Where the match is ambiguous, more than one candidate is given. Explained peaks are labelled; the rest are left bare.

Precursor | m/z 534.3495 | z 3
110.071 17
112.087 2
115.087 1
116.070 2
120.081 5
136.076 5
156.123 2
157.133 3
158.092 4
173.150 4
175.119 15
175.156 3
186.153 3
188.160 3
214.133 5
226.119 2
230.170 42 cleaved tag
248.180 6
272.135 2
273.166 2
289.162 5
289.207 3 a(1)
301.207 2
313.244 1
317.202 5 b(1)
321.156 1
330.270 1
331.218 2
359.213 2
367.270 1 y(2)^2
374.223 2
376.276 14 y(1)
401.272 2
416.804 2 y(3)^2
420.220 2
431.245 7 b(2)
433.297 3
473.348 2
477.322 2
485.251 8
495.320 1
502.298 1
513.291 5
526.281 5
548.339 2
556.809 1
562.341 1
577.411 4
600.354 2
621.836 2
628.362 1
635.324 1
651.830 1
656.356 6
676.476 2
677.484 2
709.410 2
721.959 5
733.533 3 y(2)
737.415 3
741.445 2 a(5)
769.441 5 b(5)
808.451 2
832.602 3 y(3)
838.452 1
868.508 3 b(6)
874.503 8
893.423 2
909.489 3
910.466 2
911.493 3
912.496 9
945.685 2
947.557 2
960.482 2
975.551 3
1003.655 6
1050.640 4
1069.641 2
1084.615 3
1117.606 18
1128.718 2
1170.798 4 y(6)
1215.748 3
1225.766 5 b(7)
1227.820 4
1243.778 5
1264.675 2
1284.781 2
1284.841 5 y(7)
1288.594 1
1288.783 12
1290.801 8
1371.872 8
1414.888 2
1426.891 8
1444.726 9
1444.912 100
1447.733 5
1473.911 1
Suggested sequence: [TMT6plex]-SNQLPVK[TMT6plex]K[TMT6plex]
Reliability: 60%
Other contenders: [TMT6plex]-SNQLVPK[TMT6plex]K[TMT6plex] (prob. 15%); other (prob. 25%)
The peaks leave doubt about the order of one residue pair.

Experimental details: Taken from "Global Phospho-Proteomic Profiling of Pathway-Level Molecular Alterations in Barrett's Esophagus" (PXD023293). Organism(s): Homo sapiens. Experimental condition: material: esophageal biopsy; multiplexed: Barrett's esophagus, paired adjacent normal and non-Barrett's control biopsies. The protein sample was treated with trypsin for digestion. Analysis was carried out on Q Exactive HF-X. These are deconvoluted peaks, so an ion of higher charge, the precursor included, can appear at its 1+ m/z.